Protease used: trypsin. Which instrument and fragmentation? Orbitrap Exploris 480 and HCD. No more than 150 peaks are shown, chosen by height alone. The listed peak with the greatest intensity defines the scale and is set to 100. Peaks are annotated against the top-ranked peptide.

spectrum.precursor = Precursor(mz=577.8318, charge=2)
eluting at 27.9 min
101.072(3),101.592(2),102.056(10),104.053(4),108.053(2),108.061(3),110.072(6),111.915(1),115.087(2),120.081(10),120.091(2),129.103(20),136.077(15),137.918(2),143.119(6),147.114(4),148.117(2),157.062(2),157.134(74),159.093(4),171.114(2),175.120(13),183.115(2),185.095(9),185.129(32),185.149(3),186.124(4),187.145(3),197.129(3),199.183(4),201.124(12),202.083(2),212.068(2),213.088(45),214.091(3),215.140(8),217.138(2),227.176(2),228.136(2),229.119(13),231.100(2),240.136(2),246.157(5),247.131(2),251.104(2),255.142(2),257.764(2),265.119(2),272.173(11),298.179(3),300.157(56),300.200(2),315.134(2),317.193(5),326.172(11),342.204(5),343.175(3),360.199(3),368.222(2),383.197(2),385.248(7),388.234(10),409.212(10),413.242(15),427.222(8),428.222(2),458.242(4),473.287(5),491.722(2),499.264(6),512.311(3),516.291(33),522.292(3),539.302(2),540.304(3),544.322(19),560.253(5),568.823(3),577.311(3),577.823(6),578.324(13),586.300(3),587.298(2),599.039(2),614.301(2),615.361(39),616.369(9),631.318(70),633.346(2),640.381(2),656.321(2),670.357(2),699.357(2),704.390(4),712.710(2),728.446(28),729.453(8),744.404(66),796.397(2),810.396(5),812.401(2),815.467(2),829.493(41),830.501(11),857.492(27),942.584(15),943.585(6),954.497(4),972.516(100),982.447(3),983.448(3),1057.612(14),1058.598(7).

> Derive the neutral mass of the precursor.
1153.649 Da = 2 × (m/z − 1.00728).

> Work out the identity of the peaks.
175.12 [y1], 185.10 [a2], 213.09 [b2], 214.09 [b2 isotope], 246.16 [y2], 298.18 [a3], 326.17 [b3], 343.18 [y3-NH3], 360.20 [y3], 409.21 [b4-H2O], 427.22 [b4], 428.22 [b4 isotope], 473.29 [y4], 512.31 [a5], 522.29 [b5-H2O], 540.30 [b5], 544.32 [y5], 568.82 [p-H2O 2+], 615.36 [y6], 616.37 [y6 isotope], 728.45 [y7], 729.45 [y7 isotope], 829.49 [y8], 830.50 [y8 isotope], 942.58 [y9], 943.59 [y9 isotope], 1057.61 [y10]

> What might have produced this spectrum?
* PDITLAAINAR (confident)

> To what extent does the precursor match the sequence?
Against the calculated m/z of 577.8300, the error is +3.1 ppm.

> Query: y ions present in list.
y1, y2, y3, y4, y5, y6, y7, y8, y9 and y10.

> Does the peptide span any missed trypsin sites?
No, none.

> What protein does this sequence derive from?
Glyceraldehyde-3-phosphate dehydrogenase (gap, A0A4P6HKA0, Solidesulfovibrio carbinolicus), residues 25 to 35.